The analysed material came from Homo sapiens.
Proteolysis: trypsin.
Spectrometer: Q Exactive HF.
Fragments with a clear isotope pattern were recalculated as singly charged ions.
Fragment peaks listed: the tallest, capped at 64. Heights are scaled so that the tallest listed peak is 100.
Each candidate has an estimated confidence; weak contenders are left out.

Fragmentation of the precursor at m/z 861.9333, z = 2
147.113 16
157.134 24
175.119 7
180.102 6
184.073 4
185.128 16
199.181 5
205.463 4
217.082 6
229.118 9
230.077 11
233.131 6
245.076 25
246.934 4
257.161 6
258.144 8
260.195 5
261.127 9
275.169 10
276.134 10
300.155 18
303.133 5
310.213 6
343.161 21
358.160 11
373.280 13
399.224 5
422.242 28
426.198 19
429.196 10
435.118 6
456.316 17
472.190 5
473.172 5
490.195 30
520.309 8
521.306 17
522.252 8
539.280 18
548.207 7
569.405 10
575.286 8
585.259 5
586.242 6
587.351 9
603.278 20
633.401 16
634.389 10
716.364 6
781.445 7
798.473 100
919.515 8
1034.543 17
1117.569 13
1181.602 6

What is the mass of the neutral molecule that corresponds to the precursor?
Mass (neutral) 1721.852 Da, computed as (m/z − 1.00728) × 2.

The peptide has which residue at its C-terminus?
Lysine, i.e. K.

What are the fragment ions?
147.113 → y1
275.169 → y2
422.242 → y3
521.306 → y4
634.389 → y5
919.515 → y8
1034.543 → y9
1181.602 → y10
185.128 → b2
300.155 → b3
429.196 → b4
257.161 → y2-H2O
258.144 → y2-NH3
157.134 → a2
358.160 → internal LDE
399.224 → internal GDII
435.118 → internal M[Oxidation]DGD

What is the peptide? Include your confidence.
ALDELM[Oxidation]DGDIIVFQK
Conf.: 99%

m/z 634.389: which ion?
You are looking at y5 at m/z 634.389, which corresponds to the last 5 residues (IVFQK), charge 1+.